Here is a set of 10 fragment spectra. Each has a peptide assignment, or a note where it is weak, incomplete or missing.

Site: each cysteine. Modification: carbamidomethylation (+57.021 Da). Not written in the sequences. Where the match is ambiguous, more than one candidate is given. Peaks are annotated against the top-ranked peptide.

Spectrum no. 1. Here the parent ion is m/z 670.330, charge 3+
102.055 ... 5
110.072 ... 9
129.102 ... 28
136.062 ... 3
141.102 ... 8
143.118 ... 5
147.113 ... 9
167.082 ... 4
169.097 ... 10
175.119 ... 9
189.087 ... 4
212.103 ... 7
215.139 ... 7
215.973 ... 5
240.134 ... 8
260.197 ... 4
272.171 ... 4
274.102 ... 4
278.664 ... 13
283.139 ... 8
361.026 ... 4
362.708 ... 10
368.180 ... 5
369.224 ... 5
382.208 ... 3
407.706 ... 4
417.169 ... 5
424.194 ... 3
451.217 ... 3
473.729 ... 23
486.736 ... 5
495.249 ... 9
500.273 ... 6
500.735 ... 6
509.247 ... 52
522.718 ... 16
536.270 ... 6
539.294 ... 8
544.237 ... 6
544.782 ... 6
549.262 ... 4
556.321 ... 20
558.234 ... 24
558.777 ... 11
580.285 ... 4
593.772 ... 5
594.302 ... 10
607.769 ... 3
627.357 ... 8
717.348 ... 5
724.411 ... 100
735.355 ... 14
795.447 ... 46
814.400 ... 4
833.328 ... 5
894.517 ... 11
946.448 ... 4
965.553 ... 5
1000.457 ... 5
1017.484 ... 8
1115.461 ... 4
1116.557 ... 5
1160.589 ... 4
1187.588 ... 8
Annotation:
* 110.072 = imm H
* 141.102 = int. AP-28
* 143.118 = a2
* 169.097 = int. AP
* 175.119 = y1
* 212.103 = int. PN
* 240.134 = b3-98
* 278.664 = y5^2
* 283.139 = int. PNA
* 362.708 = y7^2
* 368.180 = b7-98^2
* 382.208 = int. PNAV
* 417.169 = b7^2
* 473.729 = b9-98^2
* 509.247 = b10-98^2
* 522.718 = b9^2
* 539.294 = y5-17
* 556.321 = y5
* 558.234 = b10^2
* 558.777 = b11-98^2
* 594.302 = b12-98^2
* 607.769 = b11^2
* 627.357 = y6
* 724.411 = y7
* 735.355 = b7-98
* 795.447 = y8
* 833.328 = b7
* 894.517 = y9
* 946.448 = b9-98
* 965.553 = y10
* 1017.484 = b10-98
* 1115.461 = b10
* 1116.557 = b11-98
* 1187.588 = b12-98
Peptide: GLS(+79.97)HRSDPNAVAPAPQGVR (moderate, 75%); else GLSHRS(+79.97)DPNAVAPAPQGVR (very low, 25%)
Source protein: Proline/serine-rich coiled-coil protein 1 (PSRC1, Q6PGN9); Residues: 45-63

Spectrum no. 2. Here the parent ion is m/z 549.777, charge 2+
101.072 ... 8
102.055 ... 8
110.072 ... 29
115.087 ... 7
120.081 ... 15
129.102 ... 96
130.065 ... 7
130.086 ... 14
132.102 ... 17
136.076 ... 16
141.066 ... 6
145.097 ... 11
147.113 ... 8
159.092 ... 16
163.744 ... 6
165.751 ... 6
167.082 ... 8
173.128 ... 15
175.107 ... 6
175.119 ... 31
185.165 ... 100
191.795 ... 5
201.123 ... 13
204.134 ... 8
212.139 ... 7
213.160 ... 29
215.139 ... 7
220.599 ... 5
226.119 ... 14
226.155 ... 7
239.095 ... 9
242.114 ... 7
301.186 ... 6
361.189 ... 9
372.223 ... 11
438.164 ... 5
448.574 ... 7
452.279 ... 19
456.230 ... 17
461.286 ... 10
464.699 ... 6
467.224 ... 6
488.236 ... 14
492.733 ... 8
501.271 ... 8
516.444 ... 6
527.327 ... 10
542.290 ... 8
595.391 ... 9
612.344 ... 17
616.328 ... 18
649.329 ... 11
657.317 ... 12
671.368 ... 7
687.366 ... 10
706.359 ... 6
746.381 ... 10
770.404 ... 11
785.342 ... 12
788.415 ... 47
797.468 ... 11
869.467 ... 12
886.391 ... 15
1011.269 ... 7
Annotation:
* 132.102 = y1
* 185.165 = a2
* 213.160 = b2
* 301.186 = int. TAK
* 372.223 = int. TAKA
* 488.236 = y5-98
* 616.328 = y6-98
* 687.366 = y7-98
* 785.342 = y7
* 788.415 = y8-98
* 869.467 = b9-98
* 886.391 = y8
Peptide: VLTAKAST(+79.97)DL (low, 50%); else VLTAKAS(+79.97)TDL (low, 45%)
Source protein: Lipoma-preferred partner (LPP, Q93052); Residues: 603-612

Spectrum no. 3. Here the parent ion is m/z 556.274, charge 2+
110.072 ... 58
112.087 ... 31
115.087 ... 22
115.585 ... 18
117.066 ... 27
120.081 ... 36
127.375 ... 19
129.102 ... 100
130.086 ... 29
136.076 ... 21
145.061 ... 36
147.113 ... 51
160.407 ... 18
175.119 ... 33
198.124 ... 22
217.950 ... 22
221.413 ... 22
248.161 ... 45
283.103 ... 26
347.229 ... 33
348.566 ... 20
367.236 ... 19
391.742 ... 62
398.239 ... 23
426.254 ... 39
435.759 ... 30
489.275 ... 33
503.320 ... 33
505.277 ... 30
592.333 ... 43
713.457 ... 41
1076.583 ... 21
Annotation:
* 117.066 = a2
* 129.102 = y1-18
* 130.086 = y1-17
* 145.061 = b2
* 147.113 = y1
* 248.161 = y2
* 347.229 = y3
* 367.236 = int. PLGV
* 391.742 = y8-98^2
* 503.320 = y5
* 713.457 = y7
Peptide: SGSS(+79.97)PLGVVTK (high, 95%); else SGS(+79.97)SPLGVVTK (very low, 5%)
Source protein: Zinc finger protein 516 (ZNF516, Q92618); Residues: 849-859; Order not fixed by the main ion series: S1-G2, S3-S4, P5-L6, G7-V8

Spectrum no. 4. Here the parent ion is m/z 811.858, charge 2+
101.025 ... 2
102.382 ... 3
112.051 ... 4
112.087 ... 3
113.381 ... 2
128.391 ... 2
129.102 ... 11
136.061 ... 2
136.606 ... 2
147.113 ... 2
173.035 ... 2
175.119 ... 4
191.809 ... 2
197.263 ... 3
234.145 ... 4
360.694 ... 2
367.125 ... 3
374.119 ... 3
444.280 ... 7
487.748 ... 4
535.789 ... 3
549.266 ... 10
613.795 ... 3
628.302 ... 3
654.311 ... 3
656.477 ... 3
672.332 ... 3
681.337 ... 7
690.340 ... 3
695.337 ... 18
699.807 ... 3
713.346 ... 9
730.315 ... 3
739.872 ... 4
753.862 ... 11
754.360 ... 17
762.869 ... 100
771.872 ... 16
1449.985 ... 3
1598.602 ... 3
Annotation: -
Peptide: unidentified

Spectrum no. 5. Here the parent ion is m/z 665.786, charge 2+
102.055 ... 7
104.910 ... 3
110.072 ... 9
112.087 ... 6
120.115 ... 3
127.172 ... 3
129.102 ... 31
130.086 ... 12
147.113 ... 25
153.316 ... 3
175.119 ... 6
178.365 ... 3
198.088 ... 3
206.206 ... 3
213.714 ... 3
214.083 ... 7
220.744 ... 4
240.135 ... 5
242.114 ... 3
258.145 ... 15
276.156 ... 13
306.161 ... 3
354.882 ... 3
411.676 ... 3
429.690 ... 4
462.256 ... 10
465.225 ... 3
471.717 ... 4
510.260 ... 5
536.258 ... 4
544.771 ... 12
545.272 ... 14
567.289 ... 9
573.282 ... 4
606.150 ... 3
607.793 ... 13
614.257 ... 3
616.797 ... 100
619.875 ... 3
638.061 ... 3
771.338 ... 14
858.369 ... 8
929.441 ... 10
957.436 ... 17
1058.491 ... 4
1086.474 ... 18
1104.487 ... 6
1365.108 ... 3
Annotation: -
Peptide: unknown

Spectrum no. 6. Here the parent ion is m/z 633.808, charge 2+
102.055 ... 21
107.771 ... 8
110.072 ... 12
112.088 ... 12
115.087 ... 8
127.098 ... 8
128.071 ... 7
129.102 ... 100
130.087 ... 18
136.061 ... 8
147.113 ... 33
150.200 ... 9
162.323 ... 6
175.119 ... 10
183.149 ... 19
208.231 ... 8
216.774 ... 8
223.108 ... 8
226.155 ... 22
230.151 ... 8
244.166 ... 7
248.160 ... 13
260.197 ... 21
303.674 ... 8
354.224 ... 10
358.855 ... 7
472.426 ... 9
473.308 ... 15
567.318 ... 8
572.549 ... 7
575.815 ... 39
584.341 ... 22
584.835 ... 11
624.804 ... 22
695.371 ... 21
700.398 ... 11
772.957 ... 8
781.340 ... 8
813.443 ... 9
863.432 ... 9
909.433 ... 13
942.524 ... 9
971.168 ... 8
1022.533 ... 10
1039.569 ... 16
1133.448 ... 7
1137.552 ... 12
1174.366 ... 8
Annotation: -
Peptide: no confident match

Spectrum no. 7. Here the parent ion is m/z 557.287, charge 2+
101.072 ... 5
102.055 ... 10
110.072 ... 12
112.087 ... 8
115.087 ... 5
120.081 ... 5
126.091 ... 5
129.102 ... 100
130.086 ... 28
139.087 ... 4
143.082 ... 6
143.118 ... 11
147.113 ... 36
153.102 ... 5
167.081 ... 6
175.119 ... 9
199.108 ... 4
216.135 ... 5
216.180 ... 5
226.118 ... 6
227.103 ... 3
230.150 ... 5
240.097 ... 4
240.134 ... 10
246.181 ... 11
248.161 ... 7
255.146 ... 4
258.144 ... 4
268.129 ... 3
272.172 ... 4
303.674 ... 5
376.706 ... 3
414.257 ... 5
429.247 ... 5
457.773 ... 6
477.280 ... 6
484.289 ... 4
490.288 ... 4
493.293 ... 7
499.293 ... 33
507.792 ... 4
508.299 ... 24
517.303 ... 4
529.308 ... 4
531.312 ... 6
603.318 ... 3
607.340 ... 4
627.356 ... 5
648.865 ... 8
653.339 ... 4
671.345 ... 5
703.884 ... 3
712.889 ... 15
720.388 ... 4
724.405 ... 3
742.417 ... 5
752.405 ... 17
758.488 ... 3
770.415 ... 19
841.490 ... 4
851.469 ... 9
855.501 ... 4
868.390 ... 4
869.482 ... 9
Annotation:
* 112.087 = imm R-17
* 129.102 = y1-18
* 130.086 = y1-17
* 147.113 = y1
* 246.181 = y2
* 414.257 = y8-98^2
* 457.773 = y9-98^2
* 508.299 = precursor-98^2
* 671.345 = b7-98
* 758.488 = y7
* 770.415 = b8-98
* 868.390 = b8
* 869.482 = b9-98
Peptide: TSS(+79.97)SRAVVVK (moderate, 75%); else TSSS(+79.97)RAVVVK (very low, 10%); else TS(+79.97)SSRAVVVK (very low, 10%)
Source protein: Keratin, type II cytoskeletal 8 (KRT8, P05787); Residues: 455-464

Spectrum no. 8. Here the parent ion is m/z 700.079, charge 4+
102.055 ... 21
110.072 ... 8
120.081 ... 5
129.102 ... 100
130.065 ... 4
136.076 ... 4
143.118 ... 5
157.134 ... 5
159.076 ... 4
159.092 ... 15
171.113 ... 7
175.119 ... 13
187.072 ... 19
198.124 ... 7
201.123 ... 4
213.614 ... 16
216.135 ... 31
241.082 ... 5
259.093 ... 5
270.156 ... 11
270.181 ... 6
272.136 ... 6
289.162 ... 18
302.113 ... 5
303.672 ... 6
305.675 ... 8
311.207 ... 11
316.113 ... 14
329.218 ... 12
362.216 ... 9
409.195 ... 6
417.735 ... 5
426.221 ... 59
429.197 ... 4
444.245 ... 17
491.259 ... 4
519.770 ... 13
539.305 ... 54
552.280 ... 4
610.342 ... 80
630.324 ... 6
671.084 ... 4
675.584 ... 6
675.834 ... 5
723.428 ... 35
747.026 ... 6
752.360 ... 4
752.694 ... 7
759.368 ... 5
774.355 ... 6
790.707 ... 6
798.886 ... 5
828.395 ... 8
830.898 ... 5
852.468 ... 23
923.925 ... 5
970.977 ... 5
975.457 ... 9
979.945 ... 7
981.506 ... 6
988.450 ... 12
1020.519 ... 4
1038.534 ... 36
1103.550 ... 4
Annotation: -
Peptide: none found

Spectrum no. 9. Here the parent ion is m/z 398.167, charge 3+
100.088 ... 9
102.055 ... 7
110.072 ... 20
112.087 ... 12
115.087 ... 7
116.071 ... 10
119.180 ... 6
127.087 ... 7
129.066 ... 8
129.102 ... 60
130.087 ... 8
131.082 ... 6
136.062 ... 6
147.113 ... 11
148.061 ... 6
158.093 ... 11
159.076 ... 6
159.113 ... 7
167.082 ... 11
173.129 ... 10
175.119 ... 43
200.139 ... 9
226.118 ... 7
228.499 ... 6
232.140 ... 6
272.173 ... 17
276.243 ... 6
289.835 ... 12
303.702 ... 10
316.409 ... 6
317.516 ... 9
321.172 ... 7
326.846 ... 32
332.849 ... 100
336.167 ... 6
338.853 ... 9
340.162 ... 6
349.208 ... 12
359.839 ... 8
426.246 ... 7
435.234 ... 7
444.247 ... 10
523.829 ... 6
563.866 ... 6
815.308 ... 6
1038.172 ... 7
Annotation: -
Peptide: not identified

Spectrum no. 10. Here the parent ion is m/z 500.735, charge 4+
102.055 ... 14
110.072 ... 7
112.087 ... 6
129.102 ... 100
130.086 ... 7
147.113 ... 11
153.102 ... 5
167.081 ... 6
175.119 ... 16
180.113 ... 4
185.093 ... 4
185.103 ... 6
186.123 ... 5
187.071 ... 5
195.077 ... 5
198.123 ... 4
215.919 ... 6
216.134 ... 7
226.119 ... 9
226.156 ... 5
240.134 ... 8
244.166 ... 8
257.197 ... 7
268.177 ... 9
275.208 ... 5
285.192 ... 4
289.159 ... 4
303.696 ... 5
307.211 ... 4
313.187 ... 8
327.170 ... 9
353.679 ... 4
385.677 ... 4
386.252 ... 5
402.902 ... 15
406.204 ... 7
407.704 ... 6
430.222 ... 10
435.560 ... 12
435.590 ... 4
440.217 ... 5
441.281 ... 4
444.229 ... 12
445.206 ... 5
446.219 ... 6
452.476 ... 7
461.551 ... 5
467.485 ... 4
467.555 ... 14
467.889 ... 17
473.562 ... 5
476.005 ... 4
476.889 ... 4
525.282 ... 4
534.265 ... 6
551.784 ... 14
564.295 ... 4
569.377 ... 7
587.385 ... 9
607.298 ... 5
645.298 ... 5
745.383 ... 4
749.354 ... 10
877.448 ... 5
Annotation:
* 102.055 = imm E
* 112.087 = imm R-17
* 175.119 = y1
* 386.252 = b3
* 406.204 = y4
* 430.222 = y8-18^2
* 534.265 = y5
* 551.784 = y10^2
* 607.298 = y11-18^2
* 645.298 = y6-17
* 749.354 = y7
* 877.448 = y8
Peptide: RTKSDT(+79.97)EPQKSQQSSGR (low, 45%); else RTKS(+79.97)DTEPQKSQQSSGR (very low, 35%); else RT(+79.97)KSDTEPQKSQQSSGR (very low, 5%)
Source protein: EH domain-binding protein 1 (EHBP1, Q8NDI1); Residues: 646-662

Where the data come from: Organism: Homo sapiens. Run on Q Exactive HF.